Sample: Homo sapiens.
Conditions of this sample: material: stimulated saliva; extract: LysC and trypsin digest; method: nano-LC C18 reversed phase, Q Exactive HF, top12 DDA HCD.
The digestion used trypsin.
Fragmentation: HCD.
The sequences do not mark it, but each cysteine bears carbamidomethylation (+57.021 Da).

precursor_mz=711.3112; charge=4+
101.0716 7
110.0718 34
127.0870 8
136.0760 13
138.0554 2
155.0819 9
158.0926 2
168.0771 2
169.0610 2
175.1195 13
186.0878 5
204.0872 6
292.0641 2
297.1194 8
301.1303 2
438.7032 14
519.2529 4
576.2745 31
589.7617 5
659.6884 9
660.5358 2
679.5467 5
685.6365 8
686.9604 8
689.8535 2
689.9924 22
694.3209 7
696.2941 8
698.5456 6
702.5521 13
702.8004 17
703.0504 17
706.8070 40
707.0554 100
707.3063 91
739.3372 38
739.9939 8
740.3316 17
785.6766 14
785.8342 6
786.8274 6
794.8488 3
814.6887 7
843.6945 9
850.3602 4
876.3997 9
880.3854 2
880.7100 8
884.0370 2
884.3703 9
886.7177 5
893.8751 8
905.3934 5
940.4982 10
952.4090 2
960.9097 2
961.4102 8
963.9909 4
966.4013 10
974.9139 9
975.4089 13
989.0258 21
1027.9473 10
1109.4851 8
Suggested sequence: QGQSSHYGQTDRQDQSYHYGQTDR
Confidence in the match: 0.99
Modifications: none; Precursor mass error: +2.4 ppm; Bond coverage: 13 of 23; From protein: Repetin (RPTN, Q6XPR3); Location: 289-312
Peak annotations: 175.1195 (y(1) +R), 519.2529 (y(4) +QTD), 576.2745 (y(5) +G), 739.3372 (y(6) +Y), 876.3997 (y(7) +H), 438.7032 (y(7) 2+), 1027.9473 (y(17) 2+), 685.6365 (y(17) 3+), 1109.4851 (y(18) 2+ +Y), 739.9939 (y(18) 3+), 785.6766 (y(19) 3+ +H), 814.6887 (y(20) 3+ +S), 843.6945 (y(21) 3+ +S), 905.3934 (y(23) 3+ +GQ), 186.0878 (b(2) +QG), 794.8488 (b(14) 2+), 168.0771 (b(2)-H2O), 169.0610 (b(2)-NH3), 297.1194 (b(3)-NH3), 785.8342 (b(14)-H2O 2+), 850.3602 (b(15)-NH3 2+), 893.8751 (b(16)-NH3 2+), 974.9139 (b(17)-H2O 2+), 975.4089 (b(17)-NH3 2+), 101.0716 (a(1)), 158.0926 (a(2)), 706.8070 (precursor-H2O 4+), 707.0554 (precursor-NH3 4+), 301.1303 (internal HY), 110.0718 (H immonium), 136.0760 (Y immonium), 707.3063 (precursor-NH3 4+ iso1), 740.3316 (y(18) 3+ iso1)